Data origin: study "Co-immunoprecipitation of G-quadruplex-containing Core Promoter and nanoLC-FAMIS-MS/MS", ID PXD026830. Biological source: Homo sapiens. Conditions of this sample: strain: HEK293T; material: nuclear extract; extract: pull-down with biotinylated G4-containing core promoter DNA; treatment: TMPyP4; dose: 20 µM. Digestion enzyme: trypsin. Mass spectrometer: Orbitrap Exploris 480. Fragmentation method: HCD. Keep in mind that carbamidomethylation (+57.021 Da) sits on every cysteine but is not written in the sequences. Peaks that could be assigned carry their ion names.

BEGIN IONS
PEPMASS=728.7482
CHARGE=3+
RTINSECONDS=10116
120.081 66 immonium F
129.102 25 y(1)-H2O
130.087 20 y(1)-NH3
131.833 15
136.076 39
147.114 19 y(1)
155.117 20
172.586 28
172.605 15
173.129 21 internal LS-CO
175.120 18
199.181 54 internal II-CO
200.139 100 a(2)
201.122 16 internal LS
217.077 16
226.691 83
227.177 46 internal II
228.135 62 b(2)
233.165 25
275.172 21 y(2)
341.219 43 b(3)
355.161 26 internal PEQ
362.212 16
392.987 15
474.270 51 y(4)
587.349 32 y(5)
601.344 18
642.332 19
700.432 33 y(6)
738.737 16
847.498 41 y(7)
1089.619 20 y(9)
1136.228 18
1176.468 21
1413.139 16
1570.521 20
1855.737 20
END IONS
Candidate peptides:
- NIILSSPEQLELFLLAQQK (99%)
Formula: C100H166N24O30 | Calculated monoisotopic mass: 2183.2202 Da | Mass error: +1.2 ppm | Matched intensity: 61% | Backbone bonds with an ion: 9 of 18 | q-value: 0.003 | Peptide ends: one end was not made by the enzyme